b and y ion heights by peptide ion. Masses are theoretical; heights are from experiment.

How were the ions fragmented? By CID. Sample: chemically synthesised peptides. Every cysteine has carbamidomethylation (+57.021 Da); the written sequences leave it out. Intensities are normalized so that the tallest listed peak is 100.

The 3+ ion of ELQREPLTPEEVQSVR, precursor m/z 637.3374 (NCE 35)
1044.5320 / 4 "y9", 967.5208 / 40 "b8", 943.4843 / 45 "y8",
868.4467 / 4 "b15(2+)", 866.4730 / 10 "b7", 846.4316 / 4 "y7",
834.4392 / 7 "y14(2+)", 818.9125 / 3 "b14(2+)", 775.3965 / 6 "b13(2+)",
770.4099 / 3 "y13(2+)", 717.3890 / 7 "y6", 711.3672 / 8 "b12(2+)",
692.3594 / 1 "y12(2+)", 661.8329 / 5 "b11(2+)", 656.3362 / 5 "b5",
627.8381 / 9 "y11(2+)", 597.3117 / 4 "b10(2+)", 588.3464 / 7 "y5",
527.2936 / 1 "b4", 522.7697 / 29 "y9(2+)", 489.2780 / 9 "y4",
484.2640 / 42 "b8(2+)", 472.2458 / 100 "y8(2+)", 433.7402 / 2 "b7(2+)",
361.2194 / 6 "y3", 274.1874 / 2 "y2"

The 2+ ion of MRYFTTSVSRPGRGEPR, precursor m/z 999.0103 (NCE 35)
1725.8490 / 19 "b15", 1709.8718 / 4 "y15", 1596.8064 / 15 "b14",
1539.7849 / 8 "b13", 1383.6838 / 8 "b12", 1229.6095 / 19 "b10",
1197.6447 / 4 "y11", 1073.5084 / 4 "b9", 933.4901 / 15 "y16(2+)",
924.5122 / 15 "y8", 911.9545 / 100 "b16(2+)", 863.4281 / 81 "b15(2+)",
855.4395 / 19 "y15(2+)", 800.3760 / 8 "b6", 798.9068 / 46 "b14(2+)",
773.9079 / 15 "y14(2+)", 770.3961 / 8 "b13(2+)", 768.4111 / 31 "y7",
458.2358 / 12 "y4"